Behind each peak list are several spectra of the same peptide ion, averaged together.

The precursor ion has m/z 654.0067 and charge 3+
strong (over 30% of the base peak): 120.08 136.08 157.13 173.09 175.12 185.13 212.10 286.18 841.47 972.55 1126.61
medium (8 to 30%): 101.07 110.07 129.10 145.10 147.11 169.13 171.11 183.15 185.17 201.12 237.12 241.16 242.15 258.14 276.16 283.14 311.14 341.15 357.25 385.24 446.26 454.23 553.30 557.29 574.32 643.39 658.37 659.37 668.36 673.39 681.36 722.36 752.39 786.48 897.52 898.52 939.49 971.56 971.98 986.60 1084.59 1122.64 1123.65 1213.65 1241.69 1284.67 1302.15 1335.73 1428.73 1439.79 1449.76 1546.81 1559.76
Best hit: TALVM(+15.99)GSASPQDLVQAVEK
ID confidence: 99%
Runners-up: none found
Molecular formula: C83H142N22O30S; Monoisotopic mass: 1958.9983 Da; Explained intensity: 38%; Backbone bonds with an ion: 13 of 18
Ions assigned: 147.11 y1 +K, 276.16 y2 +E, 446.26 y4 +AV, 574.32 y5 +Q, 673.39 y6 +V, 786.48 y7 +L, 1126.61 y10 +PQD, 1213.65 y11 +S, 1284.67 y12 +A, 1428.73 y14 +GS, 173.09 b2 +TA, 286.18 b3 +L, 385.24 b4 +V, 129.10 y1-H2O, 258.14 y2-H2O, 557.29 y5-NH3, 145.10 a2, 357.25 a4, 341.15 PQD internal, 454.23 PQDL internal, 553.30 PQDLV internal, 681.36 PQDLVQ internal, 101.07 imm Q

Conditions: The biological material was derived from Escherichia coli. The peptide ions were fragmented by HCD.